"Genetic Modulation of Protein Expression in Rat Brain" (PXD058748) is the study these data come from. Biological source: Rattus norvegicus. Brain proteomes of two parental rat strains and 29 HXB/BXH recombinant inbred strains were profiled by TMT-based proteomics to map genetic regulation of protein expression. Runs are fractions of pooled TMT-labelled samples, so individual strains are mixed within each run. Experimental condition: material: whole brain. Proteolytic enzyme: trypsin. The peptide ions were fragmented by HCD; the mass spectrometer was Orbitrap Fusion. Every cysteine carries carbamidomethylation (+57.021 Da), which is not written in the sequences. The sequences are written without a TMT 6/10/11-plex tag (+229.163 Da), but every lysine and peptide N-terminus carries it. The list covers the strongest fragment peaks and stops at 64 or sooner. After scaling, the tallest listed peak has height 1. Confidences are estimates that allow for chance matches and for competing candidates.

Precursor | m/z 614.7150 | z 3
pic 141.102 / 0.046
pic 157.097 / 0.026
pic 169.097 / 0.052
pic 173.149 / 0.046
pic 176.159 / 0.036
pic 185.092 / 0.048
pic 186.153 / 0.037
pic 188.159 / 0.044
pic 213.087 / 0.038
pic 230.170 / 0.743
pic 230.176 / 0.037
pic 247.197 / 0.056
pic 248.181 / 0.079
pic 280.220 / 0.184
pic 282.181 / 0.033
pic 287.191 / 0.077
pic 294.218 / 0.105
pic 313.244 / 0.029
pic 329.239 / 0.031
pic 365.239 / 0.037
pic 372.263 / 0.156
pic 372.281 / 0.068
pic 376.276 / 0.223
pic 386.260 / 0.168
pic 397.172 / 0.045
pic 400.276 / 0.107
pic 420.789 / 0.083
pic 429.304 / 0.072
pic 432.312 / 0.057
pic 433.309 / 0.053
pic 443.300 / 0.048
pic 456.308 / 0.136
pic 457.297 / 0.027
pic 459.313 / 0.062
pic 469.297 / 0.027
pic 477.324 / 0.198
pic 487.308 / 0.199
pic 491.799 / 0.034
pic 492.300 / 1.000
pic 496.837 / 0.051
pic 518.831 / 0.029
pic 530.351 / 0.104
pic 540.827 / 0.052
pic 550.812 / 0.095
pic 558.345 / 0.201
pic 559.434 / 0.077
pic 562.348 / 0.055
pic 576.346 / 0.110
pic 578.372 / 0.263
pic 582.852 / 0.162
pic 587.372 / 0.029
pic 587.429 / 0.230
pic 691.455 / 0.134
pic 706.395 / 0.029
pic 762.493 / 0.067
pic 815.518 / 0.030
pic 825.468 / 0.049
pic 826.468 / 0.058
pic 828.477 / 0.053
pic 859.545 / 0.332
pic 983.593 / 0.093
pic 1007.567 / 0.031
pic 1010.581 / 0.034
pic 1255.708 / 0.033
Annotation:
376.276	y1
477.324	y2
578.372	y3
691.455	y4
762.493	y5
859.545	y6
1255.708	y10
587.429	b1
294.218	b1^2+
386.260	b3^2+
983.593	b5
492.300	b5^2+
540.827	b6^2+
576.346	b7^2+
459.313	y2-H2O
559.434	a1
141.102	int PA-CO
157.097	int PS-CO
169.097	int PA
185.092	int PS
213.087	int PD
282.181	int PAL
397.172	int PSPD
230.170	cleaved tag
Plausible peptides:
1. KPSPDPALTTK: 99%
Modifications: only the fixed ones
Error: +0.0 ppm
Matched intensity: 60%
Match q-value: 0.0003
Protein: Cadherin EGF LAG seven-pass G-type receptor 2 (Celsr2, Q9QYP2)
Measured neutral mass: 1841.123 Da
Order taken from the database: P2-S3, P4-D5